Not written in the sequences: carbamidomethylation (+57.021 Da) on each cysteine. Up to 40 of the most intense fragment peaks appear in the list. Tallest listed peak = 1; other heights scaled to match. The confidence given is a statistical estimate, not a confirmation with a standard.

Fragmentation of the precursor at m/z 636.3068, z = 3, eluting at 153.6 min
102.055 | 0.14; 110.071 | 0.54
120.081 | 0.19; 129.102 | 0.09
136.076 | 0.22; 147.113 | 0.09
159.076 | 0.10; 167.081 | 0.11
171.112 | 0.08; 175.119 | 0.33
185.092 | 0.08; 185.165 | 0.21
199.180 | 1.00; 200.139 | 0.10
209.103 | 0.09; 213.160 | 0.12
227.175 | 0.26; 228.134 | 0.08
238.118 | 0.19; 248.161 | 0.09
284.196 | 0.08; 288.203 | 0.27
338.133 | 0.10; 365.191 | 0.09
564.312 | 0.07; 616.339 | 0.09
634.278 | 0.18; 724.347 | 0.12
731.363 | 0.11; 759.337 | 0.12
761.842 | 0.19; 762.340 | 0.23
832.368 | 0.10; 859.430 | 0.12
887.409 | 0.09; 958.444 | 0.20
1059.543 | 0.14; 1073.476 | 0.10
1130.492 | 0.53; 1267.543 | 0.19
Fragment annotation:
| m/z | ion |
|---|---|
| 175.119 | y1 |
| 288.203 | y2 |
| 564.312 | y4 |
| 724.347 | y5 |
| 887.409 | y6 |
| 958.444 | y7 |
| 1073.476 | y8 |
| 1130.492 | y9 |
| 1267.543 | y10 |
| 634.278 | y10^2 |
| 761.842 | y13^2 |
| 227.175 | b2 |
| 284.196 | b3 |
| 832.368 | y15-NH3^2 |
| 199.180 | a2 |
| 159.076 | GT internal |
| 167.081 | PS-H2O internal |
| 171.112 | LG internal |
| 185.092 | PS internal |
| 209.103 | AH internal |
| 102.055 | imm E |
| 110.071 | imm H |
| 120.081 | imm F |
| 136.076 | imm Y |
| 762.340 | y13^2 M+1 |
Ranked matches:
1. LLGTPSAHGDAYCFELR (near certain)
Formula: C84H127N23O26S | Error: -3.0 ppm | Source protein: Glyoxalase-like domain protein (L490_0933, A0ABR4RG90) | Species: Bordetella bronchiseptica | Neutral mass: 1905.899 Da | Order taken from the database: P5-A7, F14-E15

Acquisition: Species: Bordetella bronchiseptica. The sample: material: cells; medium: Stainer-Scholte medium. Proteins were digested with trypsin. The spectra were recorded on Q Exactive.